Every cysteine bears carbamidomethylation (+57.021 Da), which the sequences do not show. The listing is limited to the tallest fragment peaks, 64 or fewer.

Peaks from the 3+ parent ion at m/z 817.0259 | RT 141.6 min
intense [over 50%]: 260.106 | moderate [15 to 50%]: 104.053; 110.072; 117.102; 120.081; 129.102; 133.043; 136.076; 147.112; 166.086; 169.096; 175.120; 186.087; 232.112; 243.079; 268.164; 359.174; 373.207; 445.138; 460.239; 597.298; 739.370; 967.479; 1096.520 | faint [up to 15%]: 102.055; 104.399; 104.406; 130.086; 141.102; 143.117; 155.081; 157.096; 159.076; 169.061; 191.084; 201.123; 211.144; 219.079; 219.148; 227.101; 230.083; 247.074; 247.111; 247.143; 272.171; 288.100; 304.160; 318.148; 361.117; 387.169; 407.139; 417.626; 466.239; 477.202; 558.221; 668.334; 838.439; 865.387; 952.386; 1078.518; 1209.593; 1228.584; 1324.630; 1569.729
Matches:
* VCVM[+15.9949]ASSEGGMDIEEVAAHSPEK	likely, 80%
* VCVMASSEGGM[+15.9949]DIEEVAAHSPEK	long shot, 20%
Same sequence; the site is what is uncertain.
Source protein: Succinate--CoA ligase [ADP-forming] subunit beta (sucC, Q7WKM5) | Taxon: Bordetella bronchiseptica
Peak identities (first sequence): 147.112 y1, 373.207 y3, 460.239 y4, 597.298 y5, 668.334 y6, 739.370 y7, 838.439 y8, 967.479 y9, 1096.520 y10, 1209.593 y11, 1324.630 y12, 1569.729 y15, 260.106 b2, 359.174 b3, 129.102 y1-H2O, 130.086 y1-NH3, 1078.518 y10-H2O, 232.112 a2, 159.076 internal AS, 191.084 internal M[+15.9949]A-CO, 219.079 internal M[+15.9949]A, 227.101 internal PE, 247.074 internal MD, 247.111 internal VM[+15.9949], 318.148 internal VM[+15.9949]A, 361.117 internal GGMD, 407.139 internal CVM[+15.9949], 102.055 immonium E, 104.053 immonium M, 110.072 immonium H, 133.043 immonium C(cam)

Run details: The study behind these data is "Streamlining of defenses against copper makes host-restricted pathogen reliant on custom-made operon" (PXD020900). The sample originates from Bordetella bronchiseptica. Sample details: material: cells; medium: Stainer-Scholte medium. Digestion was done with trypsin. Tandem mass spectra were obtained on Q Exactive.